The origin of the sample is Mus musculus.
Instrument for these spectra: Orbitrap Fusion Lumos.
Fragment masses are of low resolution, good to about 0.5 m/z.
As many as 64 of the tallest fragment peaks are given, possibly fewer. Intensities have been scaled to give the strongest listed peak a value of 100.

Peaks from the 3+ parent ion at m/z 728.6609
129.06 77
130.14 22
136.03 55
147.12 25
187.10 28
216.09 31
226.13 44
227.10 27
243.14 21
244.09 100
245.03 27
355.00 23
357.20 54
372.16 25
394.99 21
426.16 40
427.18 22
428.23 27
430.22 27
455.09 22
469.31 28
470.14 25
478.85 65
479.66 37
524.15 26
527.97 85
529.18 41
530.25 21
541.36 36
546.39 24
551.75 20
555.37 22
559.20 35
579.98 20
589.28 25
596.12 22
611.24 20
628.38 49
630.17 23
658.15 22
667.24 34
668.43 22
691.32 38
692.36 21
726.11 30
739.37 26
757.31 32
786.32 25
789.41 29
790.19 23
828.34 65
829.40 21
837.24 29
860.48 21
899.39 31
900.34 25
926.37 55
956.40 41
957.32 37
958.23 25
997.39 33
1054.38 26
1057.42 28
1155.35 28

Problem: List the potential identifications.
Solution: {"VSKDEVQNEGTAAESDS[+79.9663]PLK": "99%"}

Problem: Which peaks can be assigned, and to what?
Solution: 129.06 y1-H2O; 147.12 y1; 187.10 b2; 216.09 b4 2+; 243.14 y2-NH3; 357.20 y3; 426.16 y4-H3PO4; 428.23 y7 2+; 430.22 b4; 524.15 y4; 559.20 b5; 628.38 y6-H3PO4; 658.15 b6; 757.31 y7-H3PO4; 786.32 b7; 828.34 y8-H3PO4; 829.40 y8-H3PO4 isotope; 899.39 y9-H3PO4; 926.37 y8; 997.39 y9; 1057.42 y11-H3PO4; 1155.35 y11

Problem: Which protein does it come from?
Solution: Cell cycle and apoptosis regulator protein 2 (Ccar2, Q8VDP4), residues 596 to 615.

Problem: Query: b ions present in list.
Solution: b2, b4, b5, b6 and b7.

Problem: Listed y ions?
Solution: y1, y3, y4, y7, y8, y9 and y11.

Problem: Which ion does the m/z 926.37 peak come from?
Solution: That peak, m/z 926.37, is y8: the last 8 residues (AESDSPLK), charge 1+.